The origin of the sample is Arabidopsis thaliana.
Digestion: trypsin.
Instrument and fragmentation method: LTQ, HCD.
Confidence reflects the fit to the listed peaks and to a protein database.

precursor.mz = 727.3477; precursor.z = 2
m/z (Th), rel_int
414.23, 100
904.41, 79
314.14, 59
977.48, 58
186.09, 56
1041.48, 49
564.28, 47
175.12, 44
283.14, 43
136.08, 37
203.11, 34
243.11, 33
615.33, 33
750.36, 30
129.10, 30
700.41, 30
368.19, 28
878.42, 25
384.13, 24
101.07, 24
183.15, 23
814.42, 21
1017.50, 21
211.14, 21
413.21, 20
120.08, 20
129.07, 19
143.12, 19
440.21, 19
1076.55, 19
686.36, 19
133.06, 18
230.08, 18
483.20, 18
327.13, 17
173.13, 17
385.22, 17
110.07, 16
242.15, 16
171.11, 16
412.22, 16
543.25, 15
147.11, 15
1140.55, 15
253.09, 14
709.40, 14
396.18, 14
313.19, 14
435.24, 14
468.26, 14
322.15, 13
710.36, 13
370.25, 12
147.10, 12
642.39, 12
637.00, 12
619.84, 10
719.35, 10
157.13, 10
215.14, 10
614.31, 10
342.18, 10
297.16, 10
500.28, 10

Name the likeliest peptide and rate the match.
AGGQVYQWEIM[+15.9949]R - 0.99

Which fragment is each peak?
314.14 b4, 977.48 y7-CH4SO, 186.09 b3, 1041.48 y7, 564.28 y4, 175.12 y1, 136.08 imm(Y), 243.11 internal-GGQ, 750.36 y5, 878.42 y6, 101.07 a2, 814.42 y6-CH4SO, 413.21 b5, 129.07 b2, 1076.55 y8-CH4SO, 686.36 y5-CH4SO, 385.22 a5, 1140.55 y8, 396.18 b5-NH3, 435.24 y3, 322.15 y2, 342.18 internal-GGQV, 500.28 y4-CH4SO

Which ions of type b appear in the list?
b2, b3, b4 and b5.